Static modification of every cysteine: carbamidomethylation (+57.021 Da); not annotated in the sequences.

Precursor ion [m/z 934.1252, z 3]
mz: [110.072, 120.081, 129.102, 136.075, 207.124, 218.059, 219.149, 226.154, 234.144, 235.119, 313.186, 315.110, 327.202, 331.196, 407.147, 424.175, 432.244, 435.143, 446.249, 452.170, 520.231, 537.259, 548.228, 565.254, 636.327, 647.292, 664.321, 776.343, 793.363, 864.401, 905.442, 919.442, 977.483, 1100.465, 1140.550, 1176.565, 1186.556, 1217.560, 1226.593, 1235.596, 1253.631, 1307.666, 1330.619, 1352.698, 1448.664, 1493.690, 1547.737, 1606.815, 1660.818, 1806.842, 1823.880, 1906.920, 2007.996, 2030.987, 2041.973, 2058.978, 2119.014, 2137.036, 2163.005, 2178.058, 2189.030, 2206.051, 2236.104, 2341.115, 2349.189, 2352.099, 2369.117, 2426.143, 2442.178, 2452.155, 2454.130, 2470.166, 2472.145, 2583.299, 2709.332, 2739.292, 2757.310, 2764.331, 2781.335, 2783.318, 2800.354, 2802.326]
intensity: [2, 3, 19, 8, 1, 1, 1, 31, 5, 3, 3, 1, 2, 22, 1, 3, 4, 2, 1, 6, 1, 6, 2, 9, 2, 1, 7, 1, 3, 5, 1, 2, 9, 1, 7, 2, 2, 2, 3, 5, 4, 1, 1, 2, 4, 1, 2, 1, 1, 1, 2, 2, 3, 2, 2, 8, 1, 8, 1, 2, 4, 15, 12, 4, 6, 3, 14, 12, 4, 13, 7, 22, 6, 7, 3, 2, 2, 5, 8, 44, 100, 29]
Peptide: CGPHLVEALYLVCGERGFFYTPKS 99%
Modifications: only the fixed ones
Calculated monoisotopic mass: 2799.3513 Da
Cleavages seen: 16 of 23
Precursor neutral mass: 2799.354 Da
Fragment assignments:
110.072  immonium H
120.081  immonium F
136.075  immonium Y
207.124  internal PH-CO
218.059  b2+
226.154  internal PK
234.144  y2+
235.119  internal PH
313.186  y3-H2O+
315.110  b3+
327.202  internal TPK
331.196  y3+
424.175  a4+
432.244  y4+
452.170  b4+
537.259  a5+
565.254  b5+
636.327  a6+
664.321  b6+
793.363  b7+
864.401  b8+
919.442  b16-NH3++
977.483  b9+
1140.550  b10+
1253.631  b11+
1352.698  b12+
1448.664  y12+
1547.737  y13+
1660.818  y14+
1806.842  y15-NH3+
1823.880  y15+
2007.996  y17+
2030.987  a18+
2041.973  b18-NH3+
2058.978  b18+
2119.014  y18-H2O+
2137.036  y18+
2178.058  a19+
2189.030  b19-NH3+
2206.051  b19+
2236.104  y19+
2341.115  a20+
2349.189  y20+
2352.099  b20-NH3+
2369.117  b20+
2442.178  a21+
2452.155  b21-H2O+
2470.166  b21+
2583.299  y22+
2800.354  prec+

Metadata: Organisms in this study: Homo sapiens and Mus musculus. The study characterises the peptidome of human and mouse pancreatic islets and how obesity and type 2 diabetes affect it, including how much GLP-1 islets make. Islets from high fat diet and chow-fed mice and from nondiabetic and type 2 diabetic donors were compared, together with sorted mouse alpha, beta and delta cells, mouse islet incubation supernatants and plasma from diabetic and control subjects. The analysis was done without digesting the sample with a protease. The measurements were made on Q Exactive.